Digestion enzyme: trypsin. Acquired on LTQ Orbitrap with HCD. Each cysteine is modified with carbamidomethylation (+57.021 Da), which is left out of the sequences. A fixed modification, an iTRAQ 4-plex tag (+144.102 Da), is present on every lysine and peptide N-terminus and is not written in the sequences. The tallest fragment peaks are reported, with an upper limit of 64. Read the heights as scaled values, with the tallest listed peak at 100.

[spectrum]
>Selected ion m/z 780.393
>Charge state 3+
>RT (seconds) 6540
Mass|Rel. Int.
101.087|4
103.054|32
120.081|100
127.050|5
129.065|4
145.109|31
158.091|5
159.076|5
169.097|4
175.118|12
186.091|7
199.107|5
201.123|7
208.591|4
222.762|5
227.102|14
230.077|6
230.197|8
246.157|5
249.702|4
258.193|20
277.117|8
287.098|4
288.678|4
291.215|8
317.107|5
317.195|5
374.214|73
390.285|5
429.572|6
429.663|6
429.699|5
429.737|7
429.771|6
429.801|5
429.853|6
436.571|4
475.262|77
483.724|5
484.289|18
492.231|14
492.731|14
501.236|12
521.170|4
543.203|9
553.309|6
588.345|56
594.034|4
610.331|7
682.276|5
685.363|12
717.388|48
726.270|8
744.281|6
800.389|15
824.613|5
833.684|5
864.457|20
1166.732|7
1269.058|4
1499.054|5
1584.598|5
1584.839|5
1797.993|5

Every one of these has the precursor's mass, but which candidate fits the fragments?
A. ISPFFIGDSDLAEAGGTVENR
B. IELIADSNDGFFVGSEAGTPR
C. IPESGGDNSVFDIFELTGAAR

Choose C, IPESGGDNSVFDIFELTGAAR.

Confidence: 0.99
Fragment ions:
- y1 +R, 175.118
- y2 +A, 246.157
- y3 +A, 317.195
- y4 +G, 374.214
- y5 +T, 475.262
- y6 +L, 588.345
- y7 +E, 717.388
- y8 +F, 864.457
- b1 +I, 258.193
- b3 +PE, 484.289
- b6 +SGG, 685.363
- b7 +D, 800.389
- y1-NH3, 158.091
- b4-H2O, 553.309
- b5-H2O, 610.331
- a1, 230.197
- internal-GA, 129.065
- internal-TG, 159.076
- internal-PE-CO, 199.107
- internal-PE, 227.102
- internal-DN, 230.077
- internal-FE, 277.117
- internal-GDN, 287.098
- internal-DNS, 317.107
- internal-PESGGD, 543.203
- immonium F, 120.081
- cleaved tag, 145.109